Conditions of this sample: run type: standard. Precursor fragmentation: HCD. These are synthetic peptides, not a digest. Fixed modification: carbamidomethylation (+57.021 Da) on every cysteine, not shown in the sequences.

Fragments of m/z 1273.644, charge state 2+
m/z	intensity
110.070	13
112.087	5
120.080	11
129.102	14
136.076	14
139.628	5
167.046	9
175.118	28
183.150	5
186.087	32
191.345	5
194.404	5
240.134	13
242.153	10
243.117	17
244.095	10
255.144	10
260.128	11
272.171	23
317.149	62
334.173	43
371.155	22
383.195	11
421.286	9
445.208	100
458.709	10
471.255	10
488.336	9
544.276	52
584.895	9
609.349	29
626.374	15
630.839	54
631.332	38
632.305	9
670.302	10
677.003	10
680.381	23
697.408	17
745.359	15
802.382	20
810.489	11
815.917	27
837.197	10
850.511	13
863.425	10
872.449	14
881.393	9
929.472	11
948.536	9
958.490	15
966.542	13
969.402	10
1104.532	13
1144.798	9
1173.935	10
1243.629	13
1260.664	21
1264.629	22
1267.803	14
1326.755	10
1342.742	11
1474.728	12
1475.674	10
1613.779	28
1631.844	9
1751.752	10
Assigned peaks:
* 112.09 = Imm-R-NH3
* 120.08 = Imm-F
* 136.08 = Imm-Y
* 175.12 = y1
* 255.14 = y2-NH3
* 272.17 = y2
* 371.16 = internal PTGD
* 609.35 = y5-NH3
* 626.37 = y5
* 680.38 = y6-NH3
* 697.41 = y6
* 810.49 = y7
* 872.45 = y16^2+
* 929.47 = y18^2+
* 1243.63 = y11-NH3
* 1260.66 = y11
* 1613.78 = y15-NH3
Ranking:
* LFGQVSGGGLPTGDYASEIAPTRPR, probability 0.90
Modifications: none; Chemical formula: C112H176N32O36; Theoretical neutral mass: 2545.2925 Da; Explained intensity: 25%; Cleavages seen: 8 of 24; Observed mass: 2545.273 Da